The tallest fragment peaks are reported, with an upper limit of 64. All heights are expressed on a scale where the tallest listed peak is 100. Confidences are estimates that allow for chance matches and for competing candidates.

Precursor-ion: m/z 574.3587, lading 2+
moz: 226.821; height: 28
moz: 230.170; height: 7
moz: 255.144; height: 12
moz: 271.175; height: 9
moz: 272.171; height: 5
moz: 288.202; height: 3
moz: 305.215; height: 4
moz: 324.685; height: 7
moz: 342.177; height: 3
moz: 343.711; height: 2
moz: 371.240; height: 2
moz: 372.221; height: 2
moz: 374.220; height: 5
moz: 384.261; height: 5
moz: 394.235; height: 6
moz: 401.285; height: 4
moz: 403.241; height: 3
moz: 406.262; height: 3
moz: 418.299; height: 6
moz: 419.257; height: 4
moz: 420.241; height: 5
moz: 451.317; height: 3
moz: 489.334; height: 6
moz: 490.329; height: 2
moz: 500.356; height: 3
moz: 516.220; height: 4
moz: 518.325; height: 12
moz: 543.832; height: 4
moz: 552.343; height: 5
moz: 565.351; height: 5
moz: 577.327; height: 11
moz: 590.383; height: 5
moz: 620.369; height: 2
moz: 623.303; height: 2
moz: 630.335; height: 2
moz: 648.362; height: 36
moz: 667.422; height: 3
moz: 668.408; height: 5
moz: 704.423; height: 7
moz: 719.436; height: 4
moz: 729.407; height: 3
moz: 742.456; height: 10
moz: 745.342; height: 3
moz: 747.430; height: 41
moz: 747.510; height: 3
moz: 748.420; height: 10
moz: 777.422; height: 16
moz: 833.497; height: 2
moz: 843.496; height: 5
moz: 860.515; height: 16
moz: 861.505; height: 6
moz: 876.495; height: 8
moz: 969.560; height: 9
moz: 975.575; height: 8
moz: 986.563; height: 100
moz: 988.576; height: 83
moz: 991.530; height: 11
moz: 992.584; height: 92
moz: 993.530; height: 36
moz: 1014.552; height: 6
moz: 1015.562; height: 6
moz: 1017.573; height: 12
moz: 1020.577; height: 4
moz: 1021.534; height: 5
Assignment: (tmtpro)-TGNAVILR, 0.99
Mods: a TMTpro tag on the N-terminus | Bond coverage: 5 of 7 | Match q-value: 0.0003
Interpreted peaks:
288.202,y2
401.285,y3
500.356,y4
742.456,y7
406.262,b1
577.327,b3
648.362,b4
747.430,b5
860.515,b6
271.175,y2-NH3
384.261,y3-NH3
668.408,y6-NH3
843.496,b6-NH3
620.369,a4
719.436,a5
565.351,precursor-H2O^2
342.177,internal GNAV
305.215,cleaved tag
Looks chimeric with: (tmtpro)-NVMQVPR, 2+, precursor 574.33. Ions: y2 272.171, y3 371.240, b2 518.325, y5 630.335, y6 729.407, b4 777.422, b5 876.495

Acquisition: Enzyme: trypsin. Instrument | Orbitrap Fusion Lumos.